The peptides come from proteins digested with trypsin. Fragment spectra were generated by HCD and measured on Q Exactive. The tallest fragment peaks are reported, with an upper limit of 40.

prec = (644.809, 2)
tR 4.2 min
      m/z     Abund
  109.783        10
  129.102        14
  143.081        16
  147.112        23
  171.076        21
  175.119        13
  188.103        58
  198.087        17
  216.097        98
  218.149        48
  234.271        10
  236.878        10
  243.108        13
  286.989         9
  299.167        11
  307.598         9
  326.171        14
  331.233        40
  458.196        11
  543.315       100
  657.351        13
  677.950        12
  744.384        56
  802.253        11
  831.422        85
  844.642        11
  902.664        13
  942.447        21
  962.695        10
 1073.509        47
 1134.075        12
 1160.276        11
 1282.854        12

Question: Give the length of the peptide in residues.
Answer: It has 12 residues.

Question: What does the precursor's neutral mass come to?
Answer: 1287.603 Da [(m/z − 1.00728) × 2].

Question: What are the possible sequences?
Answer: NTNQSSNPDIAK (confident)

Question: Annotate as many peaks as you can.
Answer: 147.112 (y_1 +K), 218.149 (y_2 +A), 331.233 (y_3 +I), 543.315 (y_5 +PD), 657.351 (y_6 +N), 744.384 (y_7 +S), 831.422 (y_8 +S), 1073.509 (y_10 +NQ), 216.097 (b_2 +NT), 458.196 (b_4 +NQ), 129.102 (y_1-H2O), 942.447 (y_9-NH3), 198.087 (b_2-H2O), 188.103 (a_2), 243.108 (NQ internal), 326.171 (PDI internal)